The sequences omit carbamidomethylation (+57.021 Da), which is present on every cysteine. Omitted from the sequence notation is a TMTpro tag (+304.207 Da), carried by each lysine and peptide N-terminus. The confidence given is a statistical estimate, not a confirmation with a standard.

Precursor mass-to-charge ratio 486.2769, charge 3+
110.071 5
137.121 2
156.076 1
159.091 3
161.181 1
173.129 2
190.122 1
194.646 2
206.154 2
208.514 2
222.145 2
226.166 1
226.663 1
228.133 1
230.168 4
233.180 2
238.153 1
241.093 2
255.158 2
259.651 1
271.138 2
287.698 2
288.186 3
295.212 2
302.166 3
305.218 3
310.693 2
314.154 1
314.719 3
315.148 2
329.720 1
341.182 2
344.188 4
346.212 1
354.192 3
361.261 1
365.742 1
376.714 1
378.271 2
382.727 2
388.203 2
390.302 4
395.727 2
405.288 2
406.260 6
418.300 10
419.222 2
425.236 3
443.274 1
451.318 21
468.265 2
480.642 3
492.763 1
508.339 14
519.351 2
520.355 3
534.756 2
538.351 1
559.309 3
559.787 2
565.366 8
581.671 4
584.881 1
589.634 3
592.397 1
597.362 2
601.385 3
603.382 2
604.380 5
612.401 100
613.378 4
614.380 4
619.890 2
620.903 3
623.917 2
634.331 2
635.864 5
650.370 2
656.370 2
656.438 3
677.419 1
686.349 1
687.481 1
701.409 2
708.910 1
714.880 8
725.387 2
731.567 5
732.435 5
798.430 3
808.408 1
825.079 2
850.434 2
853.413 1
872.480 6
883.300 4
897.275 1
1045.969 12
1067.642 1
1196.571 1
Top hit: IWQCGGK
Reliability: 0.98
Modifications: only the fixed ones
Elemental formula: C53[13C]14H107N13[15N]4O16S
Calculated monoisotopic mass: 1455.8154 Da
Precursor mass error: -4.4 ppm
Matched intensity: 19%
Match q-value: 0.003
Stretches of unproven order: none
Ions assigned: 159.091 [imm W], 226.166 [y1²⁺], 390.302 [a1], 418.300 [b1], 451.318 [y1], 508.339 [y2], 565.366 [y3], 604.380 [b2], 725.387 [y4], 732.435 [b3]

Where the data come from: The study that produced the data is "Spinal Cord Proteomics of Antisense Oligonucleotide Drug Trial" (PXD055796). Species: Homo sapiens. Experimental condition: run type: fraction series; material: spinal cord tissue; extract: high-pH reversed-phase peptide fraction; fraction: 23. Peptides were produced with trypsin as the protease. Instrument = Orbitrap Astral; fragmentation = HCD.